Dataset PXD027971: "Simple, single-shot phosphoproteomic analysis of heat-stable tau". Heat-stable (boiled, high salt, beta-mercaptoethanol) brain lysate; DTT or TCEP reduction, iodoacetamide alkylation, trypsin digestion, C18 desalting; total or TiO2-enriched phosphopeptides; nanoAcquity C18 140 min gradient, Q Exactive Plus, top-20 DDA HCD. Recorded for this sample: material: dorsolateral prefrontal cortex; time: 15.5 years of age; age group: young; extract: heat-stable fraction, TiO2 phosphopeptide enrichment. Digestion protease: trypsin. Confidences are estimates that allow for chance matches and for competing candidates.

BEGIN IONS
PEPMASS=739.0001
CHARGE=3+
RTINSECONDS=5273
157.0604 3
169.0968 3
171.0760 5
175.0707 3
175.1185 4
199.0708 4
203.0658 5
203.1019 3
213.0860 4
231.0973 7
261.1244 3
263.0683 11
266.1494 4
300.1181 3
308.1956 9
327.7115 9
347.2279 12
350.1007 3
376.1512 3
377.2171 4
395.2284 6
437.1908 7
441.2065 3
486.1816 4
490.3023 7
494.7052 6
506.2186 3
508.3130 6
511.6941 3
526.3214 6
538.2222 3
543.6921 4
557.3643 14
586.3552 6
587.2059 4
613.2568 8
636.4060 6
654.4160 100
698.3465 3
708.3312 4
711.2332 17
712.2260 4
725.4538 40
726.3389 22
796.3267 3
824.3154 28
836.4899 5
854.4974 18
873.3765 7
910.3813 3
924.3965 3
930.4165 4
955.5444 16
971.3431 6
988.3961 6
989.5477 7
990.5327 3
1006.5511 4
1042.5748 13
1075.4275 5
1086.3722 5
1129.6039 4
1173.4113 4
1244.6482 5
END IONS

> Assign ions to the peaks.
{"y3": 347.2279, "y5": 557.3643, "y6": 654.4160, "y6^2+": 327.7115, "y7": 725.4538, "y8": 854.4974, "y9": 955.5444, "y10": 1042.5748, "y11": 1129.6039, "b7": 711.2332, "b8": 824.3154, "b9": 971.3431, "b9^2+": 486.1816, "b10": 1086.3722, "b10^2+": 543.6921, "b11": 1173.4113, "b11^2+": 587.2059, "y6-18": 636.4060, "y8-18": 836.4899, "b5-98": 441.2065, "b7-98": 613.2568, "b8-98": 726.3389, "b9-98": 873.3765, "b9-98^2+": 437.1908, "b10-98": 988.3961, "b10-98^2+": 494.7052, "b11-98": 1075.4275, "b11-98^2+": 538.2222, "a8": 796.3267, "internal SS-18": 157.0604, "internal AP": 169.0968, "internal SS": 175.0707, "internal DS": 203.0658, "internal TE-28": 203.1019, "internal TE-18": 213.0860, "internal TE": 231.0973, "internal IM[Oxidation]": 261.1244, "internal M[Oxidation]D": 263.0683, "internal APP": 266.1494, "internal PPI": 308.1956, "internal M[Oxidation]DS": 350.1007, "internal DIM[Oxidation]": 376.1512, "internal PPIS": 395.2284, "internal PPISI": 508.3130}

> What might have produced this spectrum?
KAGS[Phospho]DGDIM[Oxidation]DSSTEAPPISIK
Certainty: 99%
Other contenders: n/a

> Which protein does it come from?
Capping protein, Arp2/3 and myosin-I linker protein 2 (CARMIL2, A0A1D5QSG7, Macaca mulatta), residues 1244 to 1264 (other genes whose proteins hold it: 1).

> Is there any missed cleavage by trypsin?
1 left uncut: after K1.

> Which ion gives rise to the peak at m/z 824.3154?
You are looking at b8 at m/z 824.3154, which corresponds to the first 8 residues (KAGSDGDI), charge 1+.